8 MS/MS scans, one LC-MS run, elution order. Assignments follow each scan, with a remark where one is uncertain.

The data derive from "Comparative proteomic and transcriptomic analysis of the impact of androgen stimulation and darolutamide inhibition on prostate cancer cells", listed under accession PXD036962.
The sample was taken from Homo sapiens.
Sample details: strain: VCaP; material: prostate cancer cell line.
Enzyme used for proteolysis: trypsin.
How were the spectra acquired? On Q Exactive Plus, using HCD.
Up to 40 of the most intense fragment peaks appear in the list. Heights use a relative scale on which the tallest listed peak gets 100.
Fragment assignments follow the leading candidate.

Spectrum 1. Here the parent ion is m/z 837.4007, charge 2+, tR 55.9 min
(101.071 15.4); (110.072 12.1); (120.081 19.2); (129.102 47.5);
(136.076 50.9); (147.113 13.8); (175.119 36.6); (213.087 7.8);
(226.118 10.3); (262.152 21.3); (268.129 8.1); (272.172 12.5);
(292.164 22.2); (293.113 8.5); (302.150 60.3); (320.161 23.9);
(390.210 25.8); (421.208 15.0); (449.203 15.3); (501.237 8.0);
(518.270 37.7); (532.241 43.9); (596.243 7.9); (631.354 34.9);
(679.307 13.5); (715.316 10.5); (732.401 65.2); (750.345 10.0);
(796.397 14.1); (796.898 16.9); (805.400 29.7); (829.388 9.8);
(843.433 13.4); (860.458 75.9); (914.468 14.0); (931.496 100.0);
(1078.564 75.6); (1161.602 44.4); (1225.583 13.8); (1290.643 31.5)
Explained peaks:
101.071  Imm-Q
120.081  Imm-F
129.102  a1
136.076  Imm-Y
175.119  y1
262.152  y2
292.164  a2
293.113  internal-YE
302.150  b2-H2O
320.161  b2
390.210  y3
421.208  a3
449.203  b3
501.237  y4-NH3
518.270  y4
532.241  b4-CH4SO
596.243  b4
631.354  y5
679.307  b5-CH4SO
732.401  y6
750.345  b12²⁺
805.400  parent-CH4SO²⁺
843.433  y7-NH3
860.458  y7
914.468  y8-NH3
931.496  y8
1078.564  y9
1161.602  y10-CH4SO
1290.643  y11-CH4SO
Assignment: [Formyl]-KYEM[Oxidation]FAQTLQQSR
ID confidence: highly likely
Molecular formula: C72H112N20O24S; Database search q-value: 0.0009; Source protein: Transitional endoplasmic reticulum ATPase (VCP, P55072); Observed mass: 1672.787 Da

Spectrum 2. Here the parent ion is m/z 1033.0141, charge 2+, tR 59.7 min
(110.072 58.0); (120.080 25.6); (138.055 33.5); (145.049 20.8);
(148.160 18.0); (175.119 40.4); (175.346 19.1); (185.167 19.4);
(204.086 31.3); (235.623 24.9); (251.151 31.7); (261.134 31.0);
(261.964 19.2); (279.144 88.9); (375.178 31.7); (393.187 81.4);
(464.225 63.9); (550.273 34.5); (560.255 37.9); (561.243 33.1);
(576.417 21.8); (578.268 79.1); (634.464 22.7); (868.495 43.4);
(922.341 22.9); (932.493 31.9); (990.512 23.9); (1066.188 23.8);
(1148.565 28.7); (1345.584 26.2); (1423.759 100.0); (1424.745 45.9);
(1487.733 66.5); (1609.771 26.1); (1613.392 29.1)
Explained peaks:
110.072  Imm-H
175.119  y1
251.151  a2
261.134  b2-H2O
279.144  b2
375.178  b3-H2O
393.187  b3
464.225  b4
550.273  a5
560.255  b5-H2O
561.243  b5-NH3
578.268  b5
868.495  y8-CH4SO
932.493  y8
1148.565  y10
1487.733  y13
Assignment: [Formyl]-IHNANPELTDGQIQAM[Oxidation]LR
ID confidence: about even
Observed mass: 2064.014 Da

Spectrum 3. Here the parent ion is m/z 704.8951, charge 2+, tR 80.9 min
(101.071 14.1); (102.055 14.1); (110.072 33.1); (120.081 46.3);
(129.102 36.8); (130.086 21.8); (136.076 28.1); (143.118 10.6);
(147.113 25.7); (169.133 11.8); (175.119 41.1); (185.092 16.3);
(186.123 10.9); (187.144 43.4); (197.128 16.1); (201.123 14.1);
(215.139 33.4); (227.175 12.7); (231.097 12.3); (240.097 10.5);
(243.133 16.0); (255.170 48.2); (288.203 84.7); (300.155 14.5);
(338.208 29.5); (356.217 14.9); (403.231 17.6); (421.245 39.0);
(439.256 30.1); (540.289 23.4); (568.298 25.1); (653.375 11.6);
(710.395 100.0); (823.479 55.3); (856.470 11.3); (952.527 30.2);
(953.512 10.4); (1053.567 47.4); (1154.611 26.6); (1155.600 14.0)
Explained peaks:
102.055  Imm-E
110.072  Imm-H
175.119  y1
187.144  internal-LT-CO
197.128  internal-LT-H2O
215.139  internal-LT
227.175  a2
231.097  internal-TE
243.133  internal-EI
255.170  b2
288.203  y2
300.155  internal-EIG
338.208  b3-H2O
356.217  b3
403.231  y3
439.256  b4-H2O
540.289  y4
568.298  b5-H2O
653.375  y5
710.395  y6
823.479  y7
952.527  y8
1053.567  y9
1154.611  y10
Assignment: [Formyl]-ILTTEIGLHDLR
ID confidence: highly likely
Molecular formula: C62H105N17O20; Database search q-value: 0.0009; Source protein: ATP-binding cassette sub-family C member 4 (ABCC4, O15439); Observed mass: 1407.776 Da

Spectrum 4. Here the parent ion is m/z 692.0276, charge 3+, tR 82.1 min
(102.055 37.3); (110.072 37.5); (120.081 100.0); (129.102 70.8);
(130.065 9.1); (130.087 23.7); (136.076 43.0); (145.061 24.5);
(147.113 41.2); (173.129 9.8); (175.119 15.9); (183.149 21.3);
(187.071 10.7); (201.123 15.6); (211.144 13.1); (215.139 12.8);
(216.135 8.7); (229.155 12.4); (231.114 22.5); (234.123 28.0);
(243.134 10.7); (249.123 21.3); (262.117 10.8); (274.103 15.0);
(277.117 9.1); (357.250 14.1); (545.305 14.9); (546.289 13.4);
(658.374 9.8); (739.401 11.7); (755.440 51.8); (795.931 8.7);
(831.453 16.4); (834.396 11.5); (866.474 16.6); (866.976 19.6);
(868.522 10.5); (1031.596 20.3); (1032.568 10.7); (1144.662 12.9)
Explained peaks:
102.055  Imm-E
110.072  Imm-H
136.076  Imm-Y
145.061  b2
175.119  y1
274.103  b3
545.305  y4
755.440  y6
868.522  y7
1031.596  y8
1144.662  y9
Assignment: SGELDQYHLYLPLIQER
ID confidence: almost certain
Molecular formula: C94H144N24O29; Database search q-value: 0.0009; Source protein: Protein DOP1B (DOP1B, Q9Y3R5); Observed mass: 2073.061 Da

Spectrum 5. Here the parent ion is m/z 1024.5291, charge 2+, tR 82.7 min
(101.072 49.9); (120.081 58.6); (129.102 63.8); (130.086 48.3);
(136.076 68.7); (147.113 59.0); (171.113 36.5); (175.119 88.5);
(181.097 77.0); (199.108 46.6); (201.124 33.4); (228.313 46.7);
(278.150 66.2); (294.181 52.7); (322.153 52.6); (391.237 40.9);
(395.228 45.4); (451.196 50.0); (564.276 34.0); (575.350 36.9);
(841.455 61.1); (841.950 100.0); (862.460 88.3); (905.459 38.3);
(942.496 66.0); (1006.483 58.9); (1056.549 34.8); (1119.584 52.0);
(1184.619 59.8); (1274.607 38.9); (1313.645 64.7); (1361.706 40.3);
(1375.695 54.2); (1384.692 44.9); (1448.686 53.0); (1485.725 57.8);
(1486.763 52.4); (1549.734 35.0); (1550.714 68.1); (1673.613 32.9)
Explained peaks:
101.072  Imm-Q
175.119  y1
322.153  y2
451.196  y3
564.276  y4
841.455  y7-CH4SO
905.459  y7
942.496  y8-CH4SO
1006.483  y8
1119.584  y9
1184.619  y10-CH4SO
1384.692  b13
1448.686  y12
1549.734  y13
Assignment: VSPTLTAEELTNQVLEM[Oxidation]R with an M+1 precursor
ID confidence: almost certain
Molecular formula: C86H147N23O32S; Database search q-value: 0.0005; Source protein: Arf-GAP with Rho-GAP domain, ANK repeat and PH domain-containing protein 3 (ARAP3, Q8WWN8); Observed mass: 2047.044 Da (M+1 peak)

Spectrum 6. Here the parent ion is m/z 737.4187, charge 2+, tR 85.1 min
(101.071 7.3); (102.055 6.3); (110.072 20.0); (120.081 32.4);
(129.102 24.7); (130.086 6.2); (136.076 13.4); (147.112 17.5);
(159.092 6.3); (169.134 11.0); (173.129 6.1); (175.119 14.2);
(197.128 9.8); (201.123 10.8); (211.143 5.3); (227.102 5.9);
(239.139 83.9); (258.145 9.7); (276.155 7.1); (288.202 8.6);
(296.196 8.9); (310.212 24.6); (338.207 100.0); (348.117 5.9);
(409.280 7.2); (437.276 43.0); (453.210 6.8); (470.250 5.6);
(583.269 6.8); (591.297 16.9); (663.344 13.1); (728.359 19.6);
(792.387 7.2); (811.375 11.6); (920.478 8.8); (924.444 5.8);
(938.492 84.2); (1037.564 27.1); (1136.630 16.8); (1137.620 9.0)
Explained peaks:
102.055  Imm-E
110.072  Imm-H
129.102  y1-H2O
130.086  y1-NH3
147.112  y1
169.134  internal-PV-CO
173.129  internal-SL-CO
197.128  internal-PV
201.123  internal-SL
211.143  a2
239.139  b2
258.145  y2-H2O
276.155  y2
296.196  internal-PVV
310.212  a3
338.207  b3
409.280  a4
437.276  b4
453.210  internal-HSLD
591.297  y5
663.344  internal-PLHSLD
728.359  y6
920.478  y8-H2O
938.492  y8
1037.564  y9
1136.630  y10
Assignment: [Formyl]-LPVVVPLHSLDEK
ID confidence: highly likely
Molecular formula: C68H112N16O20; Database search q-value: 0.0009; Source protein: ATP-dependent clpX-like chaperone, mitochondrial (CLPX, O76031); Observed mass: 1472.823 Da

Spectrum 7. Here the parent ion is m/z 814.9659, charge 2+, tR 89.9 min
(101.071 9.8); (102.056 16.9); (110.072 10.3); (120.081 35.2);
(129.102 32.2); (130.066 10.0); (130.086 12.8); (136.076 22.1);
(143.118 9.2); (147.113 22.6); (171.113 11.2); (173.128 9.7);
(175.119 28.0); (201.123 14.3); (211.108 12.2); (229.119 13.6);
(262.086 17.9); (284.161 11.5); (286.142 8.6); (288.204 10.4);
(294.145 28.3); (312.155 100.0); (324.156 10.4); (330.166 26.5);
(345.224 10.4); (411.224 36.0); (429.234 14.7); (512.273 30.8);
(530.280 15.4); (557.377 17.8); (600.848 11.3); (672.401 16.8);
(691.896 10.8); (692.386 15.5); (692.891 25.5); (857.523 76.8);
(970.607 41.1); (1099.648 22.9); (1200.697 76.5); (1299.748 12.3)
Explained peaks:
102.056  Imm-E
143.118  internal-IG-CO
171.113  internal-IG
175.119  y1
201.123  a2
211.108  b2-H2O
229.119  b2
288.204  y2
312.155  b3-H2O
330.166  b3
345.224  y3
411.224  b4-H2O
429.234  b4
512.273  b5-H2O
530.280  b5
557.377  y5
600.848  y11²⁺
672.401  y6
691.896  y13-H2O²⁺
692.386  y13-NH3²⁺
692.891  y13-NH3²⁺ isotope
857.523  y8
970.607  y9
1099.648  y10
1200.697  y11
1299.748  y12
Assignment: [Formyl]-VTTVTEIGKDVIGLR
ID confidence: highly likely
Molecular formula: C71H125N19O24; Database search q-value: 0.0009; Source protein: Coatomer subunit alpha (COPA, P53621); Observed mass: 1627.917 Da

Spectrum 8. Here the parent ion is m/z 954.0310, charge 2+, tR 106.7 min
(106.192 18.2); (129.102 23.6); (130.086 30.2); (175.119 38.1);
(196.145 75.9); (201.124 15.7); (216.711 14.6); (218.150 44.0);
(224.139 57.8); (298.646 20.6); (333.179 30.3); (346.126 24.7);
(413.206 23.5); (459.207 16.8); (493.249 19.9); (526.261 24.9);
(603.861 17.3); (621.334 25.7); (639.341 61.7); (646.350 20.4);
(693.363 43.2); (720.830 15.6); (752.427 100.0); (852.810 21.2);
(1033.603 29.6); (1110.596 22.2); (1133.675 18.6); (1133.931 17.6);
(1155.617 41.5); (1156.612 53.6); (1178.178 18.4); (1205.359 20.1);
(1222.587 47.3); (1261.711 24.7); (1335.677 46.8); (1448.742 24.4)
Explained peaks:
129.102  y1-H2O
130.086  y1-NH3
201.124  y2-NH3
218.150  y2
224.139  b2-H2O
333.179  y3
526.261  b5
621.334  b6-H2O
639.341  b6
646.350  y6
752.427  b7
1033.603  b10
1155.617  y11
1156.612  y11 isotope
1261.711  b12
Assignment: QLSQS[Dehydrated]LLPAIVELAEDAK
ID confidence: less likely
Also possible: QLS[Dehydrated]QSLLPAIVELAEDAK (less likely)
Observed mass: 1906.047 Da